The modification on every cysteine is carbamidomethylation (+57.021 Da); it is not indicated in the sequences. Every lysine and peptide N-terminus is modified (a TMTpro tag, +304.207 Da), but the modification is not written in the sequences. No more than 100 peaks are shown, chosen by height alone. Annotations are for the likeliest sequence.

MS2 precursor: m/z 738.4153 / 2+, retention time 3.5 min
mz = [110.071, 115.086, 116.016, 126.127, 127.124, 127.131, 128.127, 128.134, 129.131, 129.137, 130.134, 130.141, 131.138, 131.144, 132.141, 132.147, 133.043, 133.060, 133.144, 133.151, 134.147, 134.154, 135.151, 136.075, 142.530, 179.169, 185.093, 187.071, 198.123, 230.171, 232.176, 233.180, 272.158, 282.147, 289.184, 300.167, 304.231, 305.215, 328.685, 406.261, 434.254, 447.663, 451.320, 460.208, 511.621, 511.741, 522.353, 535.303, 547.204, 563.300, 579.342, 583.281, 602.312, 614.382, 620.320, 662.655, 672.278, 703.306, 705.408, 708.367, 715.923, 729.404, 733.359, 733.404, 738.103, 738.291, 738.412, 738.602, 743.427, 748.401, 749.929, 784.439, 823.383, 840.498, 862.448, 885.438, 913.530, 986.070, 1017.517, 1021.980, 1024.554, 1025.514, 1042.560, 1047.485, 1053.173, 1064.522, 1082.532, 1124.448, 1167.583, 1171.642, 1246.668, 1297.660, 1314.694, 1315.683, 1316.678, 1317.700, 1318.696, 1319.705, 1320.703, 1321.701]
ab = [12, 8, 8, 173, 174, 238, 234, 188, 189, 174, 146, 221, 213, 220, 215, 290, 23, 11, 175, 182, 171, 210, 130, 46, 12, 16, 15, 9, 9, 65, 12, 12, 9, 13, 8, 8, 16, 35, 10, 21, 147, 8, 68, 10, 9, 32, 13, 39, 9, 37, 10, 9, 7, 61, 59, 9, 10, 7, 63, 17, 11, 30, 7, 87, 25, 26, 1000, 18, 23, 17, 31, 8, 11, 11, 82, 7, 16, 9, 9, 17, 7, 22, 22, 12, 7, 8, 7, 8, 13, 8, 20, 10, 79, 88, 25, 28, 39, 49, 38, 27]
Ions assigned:
- 451.320: y(1) +K
- 614.382: y(2) +Y
- 743.427: y(3) +E
- 913.530: y(5) +GI
- 1042.560: y(6) +E
- 434.254: b(1) +E
- 563.300: b(2) +E
- 620.320: b(3) +G
- 733.404: b(4) +I
- 862.448: b(5) +E
- 1025.514: b(6) +Y
- 1024.554: y(6)-H2O
- 602.312: b(3)-H2O
- 406.261: a(1)
- 535.303: a(2)
- 705.408: a(4)
- 729.404: parent-H2O 2+
- 738.412: parent 2+
- 136.075: immonium Y
- 305.215: cleaved tag
- 126.127: reporter ion
- 127.124: reporter ion
- 127.131: reporter ion
- 128.127: reporter ion
- 128.134: reporter ion
- 129.131: reporter ion
- 129.137: reporter ion
- 130.134: reporter ion
- 130.141: reporter ion
- 131.138: reporter ion
- 131.144: reporter ion
- 132.141: reporter ion
- 132.147: reporter ion
- 133.144: reporter ion
- 133.151: reporter ion
- 134.147: reporter ion
- 134.154: reporter ion
- 135.151: reporter ion
Candidate peptides:
#1 EEGIEYK 99%
Modifications: only the fixed ones | Chemical formula: C54[13C]14H108N10[15N]4O21 | Calculated mass: 1474.8165 Da | Error: -0.3 ppm | Share of listed intensity explained: 83% | Bond coverage: 6 of 6 | From protein: Dihydrolipoyl dehydrogenase, mitochondrial (DLD, P09622) | Location: 411-417 | Protein's organism: Homo sapiens | Measured neutral mass: 1474.816 Da | Order not fixed by the main ion series: none

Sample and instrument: Organism: Homo sapiens. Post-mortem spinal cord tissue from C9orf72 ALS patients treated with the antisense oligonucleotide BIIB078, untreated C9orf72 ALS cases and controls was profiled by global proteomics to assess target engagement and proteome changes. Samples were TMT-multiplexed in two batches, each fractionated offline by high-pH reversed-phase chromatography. Sample conditions: run type: fraction series; material: spinal cord tissue; extract: high-pH reversed-phase peptide fraction; fraction: 49. The proteins underwent trypsin digestion. Fragmentation by HCD; spectra measured on Orbitrap Astral.